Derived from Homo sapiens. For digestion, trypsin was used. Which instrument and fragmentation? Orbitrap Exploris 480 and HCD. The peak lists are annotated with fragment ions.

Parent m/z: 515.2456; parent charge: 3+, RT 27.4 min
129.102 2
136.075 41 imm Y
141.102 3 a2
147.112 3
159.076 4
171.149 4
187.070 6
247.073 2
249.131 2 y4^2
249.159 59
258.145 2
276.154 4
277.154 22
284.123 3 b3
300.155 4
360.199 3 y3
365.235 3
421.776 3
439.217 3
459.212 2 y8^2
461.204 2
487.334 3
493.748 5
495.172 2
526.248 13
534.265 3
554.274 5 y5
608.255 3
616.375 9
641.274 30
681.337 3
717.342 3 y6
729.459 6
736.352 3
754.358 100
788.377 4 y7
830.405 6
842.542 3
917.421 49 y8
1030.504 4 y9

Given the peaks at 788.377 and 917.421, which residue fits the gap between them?
A residue mass of 129.043, that of glutamate (E), matches the observed gap of 129.044.

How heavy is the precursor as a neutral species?
1542.715 Da, found by subtracting 1.00728 from the m/z and multiplying the difference by 3.

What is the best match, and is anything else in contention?
PADMVIEAYGHGQR [high, 99%]

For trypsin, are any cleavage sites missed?
Missed cleavages: none.

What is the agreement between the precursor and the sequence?
Calculated m/z: 515.2489; error: -6.4 ppm.

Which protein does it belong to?
Pyridoxal phosphate homeostasis protein (PLPBP, O94903), residues 50 to 63.

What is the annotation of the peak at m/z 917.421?
Ion: y8. m/z: 917.421. Corresponds to the last 8 residues (EAYGHGQR), charge 1+.